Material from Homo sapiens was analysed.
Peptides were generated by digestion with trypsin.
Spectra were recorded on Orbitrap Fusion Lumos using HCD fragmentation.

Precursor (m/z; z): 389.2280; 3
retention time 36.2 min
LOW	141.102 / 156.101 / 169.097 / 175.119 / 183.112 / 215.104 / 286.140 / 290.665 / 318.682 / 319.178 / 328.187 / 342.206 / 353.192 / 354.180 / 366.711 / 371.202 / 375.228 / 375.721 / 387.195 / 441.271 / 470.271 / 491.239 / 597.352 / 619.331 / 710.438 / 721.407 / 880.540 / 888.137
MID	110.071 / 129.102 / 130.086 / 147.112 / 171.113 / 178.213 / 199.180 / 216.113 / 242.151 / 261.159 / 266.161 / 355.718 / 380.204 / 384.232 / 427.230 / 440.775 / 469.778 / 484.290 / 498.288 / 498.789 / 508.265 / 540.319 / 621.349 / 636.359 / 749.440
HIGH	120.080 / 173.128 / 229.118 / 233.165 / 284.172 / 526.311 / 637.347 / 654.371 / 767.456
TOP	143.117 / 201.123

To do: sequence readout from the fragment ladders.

The precursor at m/z 389.2280 with charge 3+ has a neutral mass of 1164.662 Da.

y series, read from the C-terminus, beginning at water plus a proton (19.018):
y1 147.112: +128.094 = K
y2 284.172: +137.060 = H
y ion 526.311: +242.139 = possibly E + L/I, or K + N
y ion 654.371: +128.060 = Q
y ion 767.456: +113.085 = L/I
y ion 880.540: +113.084 = L/I
How far from the last y ion to MH+? 285.13 = possibly E + R, or V + W

Reading the b ions from the N-terminus, with a proton (1.007) as the start:
b2 171.113: +170.106 = possibly A + V, or G + L/I
b3 286.140: +115.027 = D

These singly charged ions give only part of the sequence: <gap 170.106>DLLQ<gap 242.139>HK. L stands for leucine or isoleucine, which have the same mass.

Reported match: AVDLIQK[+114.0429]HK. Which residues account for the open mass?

170.106: AV, 170.106 by calculation
242.139: K[+114.0429], 242.138 by calculation
Peptide mass: 1164.662 Da (calculated).

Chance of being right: 99%
Annotated peaks: 143.117 a2, 201.123 internal DL-CO, 229.118 internal DL, 767.456 y5, 654.371 y4, 526.311 y3, 284.172 y2, 637.347 y4-NH3, 171.113 b2, 147.112 y1, 636.359 y4-H2O, 129.102 y1-H2O, 384.232 y5^2, 266.161 y2-H2O, 242.151 internal IQ, 380.204 internal K[+114.0429]H, 440.775 y6^2, 498.789 y7^2+i, 498.288 y7^2, 130.086 y1-NH3, 484.290 internal IQK[+114.0429], 508.265 internal QK[+114.0429]H, 621.349 internal IQK[+114.0429]H, 110.071 imm. H, 441.271 internal VDLI, 328.187 internal VDL, 342.206 internal DLI, 215.104 internal VD, 286.140 b3, 880.540 y6, 319.178 y4-NH3^2, 375.721 y5-NH3^2